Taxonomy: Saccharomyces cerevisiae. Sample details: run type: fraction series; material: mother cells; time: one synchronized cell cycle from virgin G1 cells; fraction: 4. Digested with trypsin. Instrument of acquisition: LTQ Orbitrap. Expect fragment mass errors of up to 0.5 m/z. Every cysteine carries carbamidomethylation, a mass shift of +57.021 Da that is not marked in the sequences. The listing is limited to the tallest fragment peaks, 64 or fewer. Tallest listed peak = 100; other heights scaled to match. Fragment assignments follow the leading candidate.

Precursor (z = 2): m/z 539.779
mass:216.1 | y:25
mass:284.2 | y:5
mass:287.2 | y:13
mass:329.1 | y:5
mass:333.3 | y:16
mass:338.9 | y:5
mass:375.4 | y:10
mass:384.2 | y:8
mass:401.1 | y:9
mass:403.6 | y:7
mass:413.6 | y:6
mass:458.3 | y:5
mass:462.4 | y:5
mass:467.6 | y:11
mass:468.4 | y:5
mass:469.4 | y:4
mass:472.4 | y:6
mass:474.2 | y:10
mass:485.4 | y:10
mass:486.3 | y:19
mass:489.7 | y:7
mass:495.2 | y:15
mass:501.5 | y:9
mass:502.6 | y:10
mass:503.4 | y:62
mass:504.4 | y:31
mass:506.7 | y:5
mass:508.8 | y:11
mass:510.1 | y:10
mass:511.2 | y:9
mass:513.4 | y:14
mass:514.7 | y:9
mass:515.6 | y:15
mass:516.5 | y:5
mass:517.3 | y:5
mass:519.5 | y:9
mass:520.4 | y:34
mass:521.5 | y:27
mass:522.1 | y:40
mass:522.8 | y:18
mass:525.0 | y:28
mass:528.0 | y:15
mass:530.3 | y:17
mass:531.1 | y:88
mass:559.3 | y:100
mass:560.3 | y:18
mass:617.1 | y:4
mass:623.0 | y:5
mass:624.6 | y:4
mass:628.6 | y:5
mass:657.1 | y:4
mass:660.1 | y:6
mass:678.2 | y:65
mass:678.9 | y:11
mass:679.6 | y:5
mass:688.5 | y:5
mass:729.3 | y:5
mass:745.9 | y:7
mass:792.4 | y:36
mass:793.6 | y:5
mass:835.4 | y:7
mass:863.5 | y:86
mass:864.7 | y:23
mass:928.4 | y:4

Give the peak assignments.
792.4: y7 | 863.5: y8 +A | 216.1: b2 +TN | 287.2: b3 +A | 401.1: b4 +N | 384.2: b4-NH3 | 486.3: a5 | 531.1: parent-H2O²⁺ | 793.6: y7+i | 864.7: y8+i

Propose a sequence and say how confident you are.
TNANLPEGEK[Label:13C(6)]
Estimated confidence: very strong, 99%

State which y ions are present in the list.
y7 and y8.

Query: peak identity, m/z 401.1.
Assignment for m/z 401.1: b4, i.e. the first 4 residues (TNAN), charge 1+.